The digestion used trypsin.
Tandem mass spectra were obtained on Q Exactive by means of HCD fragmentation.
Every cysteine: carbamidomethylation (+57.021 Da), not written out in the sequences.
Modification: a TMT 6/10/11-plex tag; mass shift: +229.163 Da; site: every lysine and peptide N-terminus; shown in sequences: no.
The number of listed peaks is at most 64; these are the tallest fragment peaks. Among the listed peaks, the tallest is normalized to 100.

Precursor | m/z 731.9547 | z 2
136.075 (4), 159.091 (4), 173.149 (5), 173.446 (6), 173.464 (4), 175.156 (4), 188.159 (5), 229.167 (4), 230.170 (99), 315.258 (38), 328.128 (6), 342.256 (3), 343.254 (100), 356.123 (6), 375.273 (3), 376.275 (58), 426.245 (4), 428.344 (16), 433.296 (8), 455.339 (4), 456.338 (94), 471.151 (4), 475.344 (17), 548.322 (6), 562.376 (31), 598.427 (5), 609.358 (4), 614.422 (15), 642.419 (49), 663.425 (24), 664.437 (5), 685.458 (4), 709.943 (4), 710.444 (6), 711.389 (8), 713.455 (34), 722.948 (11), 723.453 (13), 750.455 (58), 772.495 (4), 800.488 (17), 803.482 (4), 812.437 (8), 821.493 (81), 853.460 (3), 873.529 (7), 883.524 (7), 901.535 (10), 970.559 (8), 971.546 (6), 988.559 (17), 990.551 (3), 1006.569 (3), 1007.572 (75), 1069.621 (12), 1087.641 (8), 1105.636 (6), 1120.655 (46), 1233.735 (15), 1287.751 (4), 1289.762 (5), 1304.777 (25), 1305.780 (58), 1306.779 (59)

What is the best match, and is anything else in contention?
LLWASTSVK
Match probability: 0.99

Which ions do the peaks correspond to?
imm(W) 159.091
whole tag 230.170
a1 315.258
b1 343.254
y1 376.275
a2 428.344
b2 456.338
y2 475.344
y3 562.376
a3 614.422
b3 642.419
y4 663.425
a4 685.458
b4 713.455
p-H2O 2+ 722.948
p-H2O 2+ isotope 723.453
y5 750.455
a5 772.495
b5 800.488
y6-H2O 803.482
y6 821.493
b6-H2O 883.524
b6 901.535
b7-H2O 970.559
b7 988.559
y7-NH3 990.551
y7 1007.572
b8-H2O 1069.621
b8 1087.641
y8 1120.655